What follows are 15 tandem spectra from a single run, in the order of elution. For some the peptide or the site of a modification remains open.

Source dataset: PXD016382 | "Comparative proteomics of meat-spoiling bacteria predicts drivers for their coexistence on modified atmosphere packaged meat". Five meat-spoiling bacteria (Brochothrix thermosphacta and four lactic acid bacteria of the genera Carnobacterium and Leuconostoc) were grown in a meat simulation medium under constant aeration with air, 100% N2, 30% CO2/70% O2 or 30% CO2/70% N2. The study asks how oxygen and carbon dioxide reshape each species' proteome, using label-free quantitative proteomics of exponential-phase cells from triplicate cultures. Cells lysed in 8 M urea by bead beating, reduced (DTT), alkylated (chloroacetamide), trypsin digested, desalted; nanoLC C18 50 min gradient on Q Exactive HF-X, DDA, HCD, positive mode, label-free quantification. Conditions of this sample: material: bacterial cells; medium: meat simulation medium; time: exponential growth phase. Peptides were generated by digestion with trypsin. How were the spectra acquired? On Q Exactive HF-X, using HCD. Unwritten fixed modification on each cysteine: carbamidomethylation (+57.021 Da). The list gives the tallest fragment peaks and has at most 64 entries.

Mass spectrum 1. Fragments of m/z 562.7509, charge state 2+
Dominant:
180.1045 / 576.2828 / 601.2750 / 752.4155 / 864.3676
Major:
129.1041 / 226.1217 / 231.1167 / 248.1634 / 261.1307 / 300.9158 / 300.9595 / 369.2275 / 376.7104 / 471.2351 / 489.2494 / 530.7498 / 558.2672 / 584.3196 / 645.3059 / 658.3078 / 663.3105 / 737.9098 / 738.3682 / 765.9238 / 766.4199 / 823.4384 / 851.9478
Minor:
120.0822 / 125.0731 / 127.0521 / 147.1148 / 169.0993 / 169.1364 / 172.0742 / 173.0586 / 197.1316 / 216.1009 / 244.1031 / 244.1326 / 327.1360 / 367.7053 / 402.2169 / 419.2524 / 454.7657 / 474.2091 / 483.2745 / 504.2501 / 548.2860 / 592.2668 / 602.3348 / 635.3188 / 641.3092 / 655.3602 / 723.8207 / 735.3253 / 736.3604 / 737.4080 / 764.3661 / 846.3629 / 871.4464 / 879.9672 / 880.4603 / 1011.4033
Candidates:
1) LM(+15.99)EENEDTK (confidence 90%)
Annotation:
- y(1)-H2O, 129.1041
- y(1), 147.1148
- b(2)-CH4SO, 197.1316
- y(2), 248.1634
- b(2), 261.1307
- p-CH4SO++, 530.7498
- y(6), 735.3253
- y(7)-H2O, 846.3629
- y(7), 864.3676
- y(8), 1011.4033

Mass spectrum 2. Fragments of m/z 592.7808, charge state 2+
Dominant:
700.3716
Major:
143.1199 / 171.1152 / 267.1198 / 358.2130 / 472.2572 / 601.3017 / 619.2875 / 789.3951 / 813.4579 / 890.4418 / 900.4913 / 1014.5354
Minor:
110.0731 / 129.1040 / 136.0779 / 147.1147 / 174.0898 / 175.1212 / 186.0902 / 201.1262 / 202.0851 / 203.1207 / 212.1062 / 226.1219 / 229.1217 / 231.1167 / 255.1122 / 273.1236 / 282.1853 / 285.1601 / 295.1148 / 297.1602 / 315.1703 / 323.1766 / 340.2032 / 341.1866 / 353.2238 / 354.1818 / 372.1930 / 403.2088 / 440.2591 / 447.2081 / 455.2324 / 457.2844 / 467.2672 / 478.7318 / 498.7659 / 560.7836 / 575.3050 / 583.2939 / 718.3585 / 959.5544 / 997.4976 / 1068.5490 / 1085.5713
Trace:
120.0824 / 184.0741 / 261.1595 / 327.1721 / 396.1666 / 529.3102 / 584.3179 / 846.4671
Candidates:
1) M(+15.99)FTAVSENNR (confidence 99%)
Annotation:
- immonium F, 120.0824
- y(1), 175.1212
- b(2)-CH4SO, 231.1167
- a(2), 267.1198
- b(2), 295.1148
- b(3), 396.1666
- y(3), 403.2088
- p-CH4SO++, 560.7836
- y(5), 619.2875
- y(6), 718.3585
- y(7), 789.3951
- y(8), 890.4418

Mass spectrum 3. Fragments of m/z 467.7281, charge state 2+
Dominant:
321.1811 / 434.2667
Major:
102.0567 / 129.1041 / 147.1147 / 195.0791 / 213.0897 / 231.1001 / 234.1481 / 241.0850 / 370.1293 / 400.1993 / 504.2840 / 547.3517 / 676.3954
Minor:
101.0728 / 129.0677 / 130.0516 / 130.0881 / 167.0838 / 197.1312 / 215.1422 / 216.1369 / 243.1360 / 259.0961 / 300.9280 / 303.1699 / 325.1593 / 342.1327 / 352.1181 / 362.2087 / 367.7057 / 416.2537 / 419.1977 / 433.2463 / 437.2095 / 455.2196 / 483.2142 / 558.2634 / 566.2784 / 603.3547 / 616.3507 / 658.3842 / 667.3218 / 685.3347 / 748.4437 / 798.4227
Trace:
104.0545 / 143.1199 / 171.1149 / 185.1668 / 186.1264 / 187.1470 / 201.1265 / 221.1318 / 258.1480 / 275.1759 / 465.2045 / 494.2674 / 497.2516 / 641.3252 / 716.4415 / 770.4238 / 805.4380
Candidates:
1) GATFTYM(+15.99)K (confidence 90%)
Annotation:
- a(2), 101.0728
- immonium M, 104.0545
- b(2), 129.0677
- y(1)-NH3, 130.0881
- y(1), 147.1147
- y(4), 558.2634
- y(5)-CH4SO, 641.3252

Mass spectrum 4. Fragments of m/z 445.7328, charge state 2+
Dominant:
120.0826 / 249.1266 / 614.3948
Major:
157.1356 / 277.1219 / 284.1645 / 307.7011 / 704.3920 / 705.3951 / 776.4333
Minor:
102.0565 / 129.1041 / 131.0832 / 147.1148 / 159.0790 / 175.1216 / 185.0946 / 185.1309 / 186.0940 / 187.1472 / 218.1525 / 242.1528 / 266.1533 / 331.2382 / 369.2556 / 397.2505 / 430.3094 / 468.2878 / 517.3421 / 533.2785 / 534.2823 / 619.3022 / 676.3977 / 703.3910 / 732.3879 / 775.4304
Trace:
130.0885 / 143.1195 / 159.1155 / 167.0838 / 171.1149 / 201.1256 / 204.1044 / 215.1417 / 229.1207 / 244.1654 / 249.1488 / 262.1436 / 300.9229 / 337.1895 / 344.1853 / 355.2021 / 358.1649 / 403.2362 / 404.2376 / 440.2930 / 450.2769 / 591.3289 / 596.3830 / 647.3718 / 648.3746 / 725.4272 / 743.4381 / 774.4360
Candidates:
1) SALDELDK (confidence 90%)
Annotation:
- immonium E, 102.0565
- y(1)-H2O, 129.1041
- y(1)-NH3, 130.0885
- a(2), 131.0832
- y(1), 147.1148
- b(2), 159.0790
- y(2), 262.1436
- y(5), 619.3022
- y(6), 732.3879
Likely also present: FEPSVIAK (2+), giving y(2) 218.1525, b(2) 277.1219, y(3) 331.2382, y(4) 430.3094, y(5) 517.3421, y(6) 614.3948, y(7) 743.4381

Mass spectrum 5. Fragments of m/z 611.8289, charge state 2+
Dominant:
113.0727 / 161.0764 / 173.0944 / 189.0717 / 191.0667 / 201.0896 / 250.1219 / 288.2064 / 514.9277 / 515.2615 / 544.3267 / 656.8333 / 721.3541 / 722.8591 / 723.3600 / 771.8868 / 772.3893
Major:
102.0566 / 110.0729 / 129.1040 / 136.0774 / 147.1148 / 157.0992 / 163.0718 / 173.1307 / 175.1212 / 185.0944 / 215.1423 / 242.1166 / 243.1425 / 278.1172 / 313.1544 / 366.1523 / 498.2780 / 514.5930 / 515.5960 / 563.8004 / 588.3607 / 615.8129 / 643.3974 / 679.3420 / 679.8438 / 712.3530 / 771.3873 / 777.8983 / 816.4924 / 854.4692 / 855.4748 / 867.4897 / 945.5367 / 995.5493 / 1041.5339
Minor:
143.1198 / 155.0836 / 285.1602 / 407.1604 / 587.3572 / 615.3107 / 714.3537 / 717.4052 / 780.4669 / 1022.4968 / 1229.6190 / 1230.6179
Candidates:
1) NYEALEDKLK (confidence 90%)
Annotation:
- immonium E, 102.0566
- y(1)-H2O, 129.1040
- immonium Y, 136.0774
- y(1), 147.1148
- a(2), 250.1219
- b(2), 278.1172
- b(3), 407.1604
- y(7), 816.4924
- y(8), 945.5367

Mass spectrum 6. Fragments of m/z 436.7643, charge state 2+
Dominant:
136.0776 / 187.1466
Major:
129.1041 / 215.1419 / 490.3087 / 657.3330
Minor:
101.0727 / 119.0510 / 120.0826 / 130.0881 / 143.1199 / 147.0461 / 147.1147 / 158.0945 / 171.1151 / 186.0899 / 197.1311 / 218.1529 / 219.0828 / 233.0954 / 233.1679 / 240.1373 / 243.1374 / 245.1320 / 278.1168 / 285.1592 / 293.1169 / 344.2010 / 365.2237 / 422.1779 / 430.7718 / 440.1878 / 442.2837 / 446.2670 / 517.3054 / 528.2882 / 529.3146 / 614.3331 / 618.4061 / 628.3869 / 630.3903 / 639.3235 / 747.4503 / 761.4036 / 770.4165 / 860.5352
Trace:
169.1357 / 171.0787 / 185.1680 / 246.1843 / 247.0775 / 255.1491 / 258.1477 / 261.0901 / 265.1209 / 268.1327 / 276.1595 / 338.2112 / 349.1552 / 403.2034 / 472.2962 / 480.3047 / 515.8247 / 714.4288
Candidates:
1) EILAGIEK (confidence 90%)
Annotation:
- y(1)-H2O, 129.1041
- y(1)-NH3, 130.0881
- y(1), 147.1147
- a(2), 215.1419
- b(2), 243.1374
- y(2)-H2O, 258.1477
- y(2), 276.1595
- b(3)-H2O, 338.2112
- y(4), 446.2670
- y(5), 517.3054
- y(6), 630.3903
Likely also present: YNAVLEKPFVK (3+), giving y(2) 246.1843, b(2) 278.1168, b(3) 349.1552, y(4) 490.3087, y(5) 618.4061, y(6) 747.4503, y(7) 860.5352

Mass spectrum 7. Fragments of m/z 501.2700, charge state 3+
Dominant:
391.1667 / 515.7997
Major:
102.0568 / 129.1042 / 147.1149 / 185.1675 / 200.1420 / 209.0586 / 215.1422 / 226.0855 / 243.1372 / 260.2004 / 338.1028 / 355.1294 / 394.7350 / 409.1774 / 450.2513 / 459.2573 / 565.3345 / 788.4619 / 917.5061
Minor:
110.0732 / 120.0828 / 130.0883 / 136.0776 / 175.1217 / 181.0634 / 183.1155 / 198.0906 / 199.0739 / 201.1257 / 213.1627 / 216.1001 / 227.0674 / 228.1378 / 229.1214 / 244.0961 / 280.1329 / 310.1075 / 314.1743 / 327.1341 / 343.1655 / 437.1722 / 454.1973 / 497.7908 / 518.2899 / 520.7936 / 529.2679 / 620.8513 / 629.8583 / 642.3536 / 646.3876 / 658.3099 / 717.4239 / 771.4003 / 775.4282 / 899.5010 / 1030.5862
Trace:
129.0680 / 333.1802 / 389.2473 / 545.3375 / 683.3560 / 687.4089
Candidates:
1) ENEVIEAAKEEIK (confidence 99%)
Annotation:
- a(1), 102.0568
- y(1)-H2O, 129.1042
- y(1)-NH3, 130.0883
- y(1), 147.1149
- internal VI-CO, 185.1675
- internal AK, 200.1420
- internal EV-CO, 201.1257
- internal VI, 213.1627
- internal IE-CO, 215.1422
- a(2), 216.1001
- b(2)-H2O, 226.0855
- b(2)-NH3, 227.0674
- internal EV, 229.1214
- internal IE, 243.1372
- b(2), 244.0961
- y(2), 260.2004
- internal IEA, 314.1743
- internal NEV, 343.1655
- b(3)-H2O, 355.1294
- y(3), 389.2473
- y(7)++, 394.7350
- y(8)-H2O++, 450.2513
- b(4)-H2O, 454.1973
- y(8)++, 459.2573
- y(9)++, 515.7997
- y(4), 518.2899
- y(10)++, 565.3345
- y(11)-H2O++, 620.8513
- y(11)++, 629.8583
- y(5), 646.3876
- y(6), 717.4239
- y(7), 788.4619
- y(8)-H2O, 899.5010
- y(8), 917.5061
- y(9), 1030.5862

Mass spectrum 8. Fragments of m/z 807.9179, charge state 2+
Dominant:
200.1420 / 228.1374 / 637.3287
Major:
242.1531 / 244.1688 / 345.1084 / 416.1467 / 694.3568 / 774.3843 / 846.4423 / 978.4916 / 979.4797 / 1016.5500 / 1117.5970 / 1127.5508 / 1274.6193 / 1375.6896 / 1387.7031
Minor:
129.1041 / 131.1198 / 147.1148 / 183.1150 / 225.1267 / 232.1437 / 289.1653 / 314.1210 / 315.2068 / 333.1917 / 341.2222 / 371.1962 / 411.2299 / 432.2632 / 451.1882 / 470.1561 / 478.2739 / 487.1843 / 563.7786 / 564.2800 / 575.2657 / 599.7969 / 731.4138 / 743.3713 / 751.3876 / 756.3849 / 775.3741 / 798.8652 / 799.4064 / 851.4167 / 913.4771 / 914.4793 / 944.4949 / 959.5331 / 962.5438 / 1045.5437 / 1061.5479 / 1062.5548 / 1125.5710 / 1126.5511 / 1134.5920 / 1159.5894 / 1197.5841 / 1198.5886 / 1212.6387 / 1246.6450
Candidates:
1) NILDNTGIHPETYK (confidence 99%)
Annotation:
- y(1)-H2O, 129.1041
- y(1), 147.1148
- a(2), 200.1420
- b(2), 228.1374
- b(3), 341.2222
- y(3), 411.2299
- y(5), 637.3287
- y(12)++, 694.3568
- y(6)-H2O, 756.3849
- y(6), 774.3843
- p-NH3++, 799.4064
- y(8), 944.4949
- y(9), 1045.5437
- y(10), 1159.5894
- y(11), 1274.6193
- y(12), 1387.7031

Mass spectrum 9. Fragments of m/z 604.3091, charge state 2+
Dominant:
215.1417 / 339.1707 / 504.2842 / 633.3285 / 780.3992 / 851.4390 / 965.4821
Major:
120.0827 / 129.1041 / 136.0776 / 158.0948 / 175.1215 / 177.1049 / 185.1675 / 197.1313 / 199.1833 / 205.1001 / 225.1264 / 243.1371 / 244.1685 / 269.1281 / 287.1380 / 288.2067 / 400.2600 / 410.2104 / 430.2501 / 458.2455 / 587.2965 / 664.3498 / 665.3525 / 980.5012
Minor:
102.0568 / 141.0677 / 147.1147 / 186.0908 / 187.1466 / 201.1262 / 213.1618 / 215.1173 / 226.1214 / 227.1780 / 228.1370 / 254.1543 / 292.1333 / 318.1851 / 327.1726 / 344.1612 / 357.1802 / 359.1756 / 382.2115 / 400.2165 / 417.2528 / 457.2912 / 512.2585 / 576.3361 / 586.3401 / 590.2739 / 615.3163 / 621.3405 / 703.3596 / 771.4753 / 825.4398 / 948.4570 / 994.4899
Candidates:
1) ELNAFESEIR (confidence 99%)
Annotation:
- a(1), 102.0568
- immonium F, 120.0827
- y(1)-NH3, 158.0948
- y(1), 175.1215
- internal NA, 186.0908
- a(2), 215.1417
- b(2)-H2O, 225.1264
- internal LN, 228.1370
- b(2), 243.1371
- y(2), 288.2067
- b(3)-H2O, 339.1707
- b(3), 357.1802
- b(4)-H2O, 410.2104
- y(3), 417.2528
- y(4), 504.2842
- y(5)-H2O, 615.3163
- y(5), 633.3285
- y(6), 780.3992
- y(7), 851.4390
- y(8)-NH3, 948.4570
- y(8), 965.4821

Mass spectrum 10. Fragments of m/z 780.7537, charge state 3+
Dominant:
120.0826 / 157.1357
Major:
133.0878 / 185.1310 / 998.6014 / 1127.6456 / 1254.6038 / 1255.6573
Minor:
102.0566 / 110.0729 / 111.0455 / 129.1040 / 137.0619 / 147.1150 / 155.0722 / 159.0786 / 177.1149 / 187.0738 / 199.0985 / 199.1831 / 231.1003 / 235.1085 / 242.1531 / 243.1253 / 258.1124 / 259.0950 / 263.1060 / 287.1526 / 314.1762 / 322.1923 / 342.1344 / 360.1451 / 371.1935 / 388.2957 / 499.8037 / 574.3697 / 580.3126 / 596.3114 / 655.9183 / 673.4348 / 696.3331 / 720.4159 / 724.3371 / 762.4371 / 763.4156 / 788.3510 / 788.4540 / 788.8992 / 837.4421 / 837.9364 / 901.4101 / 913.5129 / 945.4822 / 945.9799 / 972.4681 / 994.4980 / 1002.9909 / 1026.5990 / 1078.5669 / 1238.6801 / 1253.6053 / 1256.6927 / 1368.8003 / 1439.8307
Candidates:
1) AIEETEEVAIQEPIDVADIKK (confidence 99%)
Annotation:
- immonium E, 102.0566
- y(1)-H2O, 129.1040
- y(1), 147.1150
- a(2), 157.1357
- b(2), 185.1310
- b(3), 314.1762
- internal EET-H2O, 342.1344
- internal EET, 360.1451
- y(3), 388.2957
- y(9)++, 499.8037
- y(5), 574.3697
- y(6), 673.4348
- y(13)++, 720.4159
- y(7), 788.4540
- b(9), 972.4681
- y(9), 998.6014
- y(19)++, 1078.5669
- y(10), 1127.6456
- y(11)-NH3, 1238.6801
- y(12), 1368.8003
- y(13), 1439.8307

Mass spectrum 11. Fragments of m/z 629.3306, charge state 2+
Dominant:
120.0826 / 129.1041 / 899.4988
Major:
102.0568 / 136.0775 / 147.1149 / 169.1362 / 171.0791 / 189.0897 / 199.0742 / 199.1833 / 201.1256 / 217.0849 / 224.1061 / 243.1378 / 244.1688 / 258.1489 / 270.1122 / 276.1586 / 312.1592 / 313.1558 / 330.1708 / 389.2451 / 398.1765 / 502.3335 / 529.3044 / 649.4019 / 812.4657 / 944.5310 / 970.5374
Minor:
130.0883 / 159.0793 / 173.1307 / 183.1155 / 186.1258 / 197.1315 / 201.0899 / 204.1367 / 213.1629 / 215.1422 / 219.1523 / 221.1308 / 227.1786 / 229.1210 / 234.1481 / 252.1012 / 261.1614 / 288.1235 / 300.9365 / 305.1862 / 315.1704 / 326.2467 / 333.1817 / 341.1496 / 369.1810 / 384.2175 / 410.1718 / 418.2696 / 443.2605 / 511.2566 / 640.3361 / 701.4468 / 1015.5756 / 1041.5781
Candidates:
1) ESAASYFLIEK (confidence 99%)
Annotation:
- a(1), 102.0568
- immonium F, 120.0826
- y(1)-H2O, 129.1041
- y(1)-NH3, 130.0883
- immonium Y, 136.0775
- y(1), 147.1149
- internal SA, 159.0793
- a(2), 189.0897
- b(2)-H2O, 199.0742
- internal LI-CO, 199.1833
- internal IE-CO, 215.1422
- b(2), 217.0849
- internal LI, 227.1786
- internal IE, 243.1378
- y(2)-H2O, 258.1489
- internal FL, 261.1614
- b(3)-H2O, 270.1122
- y(2), 276.1586
- b(3), 288.1235
- b(4)-H2O, 341.1496
- y(3), 389.2451
- internal SYF, 398.1765
- y(4), 502.3335
- y(5), 649.4019
- y(6), 812.4657
- y(7), 899.4988
- y(8), 970.5374
- y(9), 1041.5781

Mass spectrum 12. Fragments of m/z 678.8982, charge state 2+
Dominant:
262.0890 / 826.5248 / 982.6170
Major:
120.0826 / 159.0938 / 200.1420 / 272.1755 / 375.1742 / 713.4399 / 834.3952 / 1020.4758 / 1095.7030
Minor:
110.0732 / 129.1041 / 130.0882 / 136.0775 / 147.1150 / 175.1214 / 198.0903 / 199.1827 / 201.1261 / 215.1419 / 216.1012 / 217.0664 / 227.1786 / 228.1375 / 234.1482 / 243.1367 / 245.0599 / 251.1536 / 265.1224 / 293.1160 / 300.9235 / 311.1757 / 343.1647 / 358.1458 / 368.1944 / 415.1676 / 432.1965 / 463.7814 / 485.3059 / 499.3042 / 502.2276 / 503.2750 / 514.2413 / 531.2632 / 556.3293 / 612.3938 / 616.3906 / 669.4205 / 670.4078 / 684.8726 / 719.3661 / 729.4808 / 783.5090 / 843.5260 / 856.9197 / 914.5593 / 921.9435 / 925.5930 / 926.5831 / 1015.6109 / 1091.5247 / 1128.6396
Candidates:
1) M(+15.99)NLGVLTLNIPR (confidence 50%)
2) M(+15.99)NLGVLTLNLPR (confidence 50%)
Annotation for the leading candidate:
- y(1), 175.1214
- b(2)-CH4SO, 198.0903
- internal NL-CO, 200.1420
- internal LT, 215.1419
- internal NL, 228.1375
- b(2)-NH3, 245.0599
- b(2), 262.0890
- y(2), 272.1755
- b(3)-CH4SO, 311.1757
- b(3)-NH3, 358.1458
- b(4)-CH4SO, 368.1944
- b(3), 375.1742
- b(4)-NH3, 415.1676
- b(4), 432.1965
- y(4), 499.3042
- a(5), 503.2750
- b(5)-NH3, 514.2413
- b(5), 531.2632
- y(5), 612.3938
- y(6), 713.4399
- y(7), 826.5248
- y(8), 925.5930
- y(9), 982.6170
- y(10), 1095.7030
Likely also present: KGGIFLLNTAWDDEQLSK (3+), giving y(1) 147.1150, y(2) 234.1482, b(6) 616.3906, y(6) 719.3661, y(7) 834.3952, b(10) 1015.6109, y(8) 1020.4758

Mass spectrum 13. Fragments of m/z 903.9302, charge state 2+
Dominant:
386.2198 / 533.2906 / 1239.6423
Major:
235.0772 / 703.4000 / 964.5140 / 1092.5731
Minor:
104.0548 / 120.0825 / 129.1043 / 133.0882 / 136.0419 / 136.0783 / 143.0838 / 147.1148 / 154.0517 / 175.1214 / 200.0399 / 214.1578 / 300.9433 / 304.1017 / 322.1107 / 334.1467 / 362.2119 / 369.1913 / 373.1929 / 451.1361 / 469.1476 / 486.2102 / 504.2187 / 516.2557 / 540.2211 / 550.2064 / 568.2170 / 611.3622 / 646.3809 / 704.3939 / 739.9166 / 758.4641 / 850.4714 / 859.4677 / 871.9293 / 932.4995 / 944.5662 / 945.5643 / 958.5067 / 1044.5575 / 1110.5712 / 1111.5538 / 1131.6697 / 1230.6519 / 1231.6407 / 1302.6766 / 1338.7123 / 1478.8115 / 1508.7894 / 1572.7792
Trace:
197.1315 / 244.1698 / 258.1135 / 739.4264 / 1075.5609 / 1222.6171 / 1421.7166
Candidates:
1) SM(+15.99)SM(+15.99)VFQNFGLFPNR (confidence 99%)
Annotation:
- immonium M, 104.0548
- immonium F, 120.0825
- y(1), 175.1214
- b(2), 235.0772
- b(3)-CH4SO, 258.1135
- b(3)-H2O, 304.1017
- b(3), 322.1107
- internal SM(+15.99)V, 334.1467
- y(3)-NH3, 369.1913
- y(3), 386.2198
- b(4)-H2O, 451.1361
- b(4), 469.1476
- b(5)-CH4SO, 504.2187
- y(4), 533.2906
- a(5), 540.2211
- b(5)-H2O, 550.2064
- b(5), 568.2170
- y(5), 646.3809
- y(6), 703.4000
- y(7), 850.4714
- p-CH4SO++, 871.9293
- y(8), 964.5140
- y(9), 1092.5731
- y(10)-NH3, 1222.6171
- y(10), 1239.6423
- y(11), 1338.7123
- y(13)-CH4SO, 1508.7894
- y(13), 1572.7792

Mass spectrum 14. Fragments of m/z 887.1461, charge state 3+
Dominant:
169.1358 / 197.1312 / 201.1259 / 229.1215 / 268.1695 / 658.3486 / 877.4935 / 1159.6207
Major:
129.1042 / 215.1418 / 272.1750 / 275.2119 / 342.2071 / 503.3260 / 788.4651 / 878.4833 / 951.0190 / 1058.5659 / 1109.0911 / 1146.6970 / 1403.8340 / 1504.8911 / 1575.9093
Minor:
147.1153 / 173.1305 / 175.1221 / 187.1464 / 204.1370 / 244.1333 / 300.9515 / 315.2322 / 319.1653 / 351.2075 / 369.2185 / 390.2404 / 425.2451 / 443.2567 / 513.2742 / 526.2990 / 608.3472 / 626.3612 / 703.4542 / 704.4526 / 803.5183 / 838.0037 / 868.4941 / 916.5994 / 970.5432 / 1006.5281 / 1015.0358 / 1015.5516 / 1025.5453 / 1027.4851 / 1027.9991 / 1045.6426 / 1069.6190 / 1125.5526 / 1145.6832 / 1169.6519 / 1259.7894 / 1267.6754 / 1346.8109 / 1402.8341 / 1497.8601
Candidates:
1) DLITTSQFPGTTLDRIEIPLEDGK (confidence 90%)
Annotation:
- y(1)-H2O, 129.1042
- y(1), 147.1153
- a(2), 201.1259
- y(2), 204.1370
- b(2), 229.1215
- y(3), 319.1653
- b(3), 342.2071
- b(4)-H2O, 425.2451
- b(4), 443.2567
- b(5)-H2O, 526.2990
- y(6), 658.3486
- y(17)++, 951.0190
- y(18)-NH3++, 1006.5281
- y(19)++, 1058.5659
- y(20)++, 1109.0911
- y(21)++, 1159.6207
- y(11)-NH3, 1267.6754

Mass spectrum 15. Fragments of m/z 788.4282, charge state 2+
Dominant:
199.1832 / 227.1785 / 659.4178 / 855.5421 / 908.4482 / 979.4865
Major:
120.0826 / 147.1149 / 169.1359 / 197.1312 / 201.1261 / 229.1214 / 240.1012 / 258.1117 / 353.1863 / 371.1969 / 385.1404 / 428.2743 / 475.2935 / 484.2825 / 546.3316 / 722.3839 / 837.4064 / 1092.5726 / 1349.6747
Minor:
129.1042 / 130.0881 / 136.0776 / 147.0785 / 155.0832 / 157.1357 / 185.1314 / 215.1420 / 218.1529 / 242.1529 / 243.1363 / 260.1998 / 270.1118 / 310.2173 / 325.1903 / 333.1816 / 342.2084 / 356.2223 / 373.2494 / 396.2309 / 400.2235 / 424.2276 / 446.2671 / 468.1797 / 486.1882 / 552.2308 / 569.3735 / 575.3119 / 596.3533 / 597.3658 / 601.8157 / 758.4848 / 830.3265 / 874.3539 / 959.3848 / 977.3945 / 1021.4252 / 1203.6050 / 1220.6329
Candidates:
1) LLEQLAADFELDAK (confidence 99%)
Annotation:
- immonium F, 120.0826
- y(1)-H2O, 129.1042
- y(1)-NH3, 130.0881
- y(1), 147.1149
- internal LA-CO, 157.1357
- internal LA, 185.1314
- a(2), 199.1832
- y(2)-NH3, 201.1261
- internal LE-CO, 215.1420
- y(2), 218.1529
- b(2), 227.1785
- internal LD, 229.1214
- internal EQ-H2O, 240.1012
- internal QL, 242.1529
- internal LE, 243.1363
- internal EQ, 258.1117
- y(3), 333.1816
- internal LEQ-H2O, 353.1863
- b(3), 356.2223
- internal LEQ, 371.1969
- y(4), 446.2671
- b(4), 484.2825
- a(5), 569.3735
- y(5), 575.3119
- b(5), 597.3658
- y(11)-H2O++, 601.8157
- y(6), 722.3839
- y(7), 837.4064
- y(8), 908.4482
- y(9), 979.4865
- y(10), 1092.5726
- y(11)-NH3, 1203.6050
- y(11), 1220.6329
- y(12), 1349.6747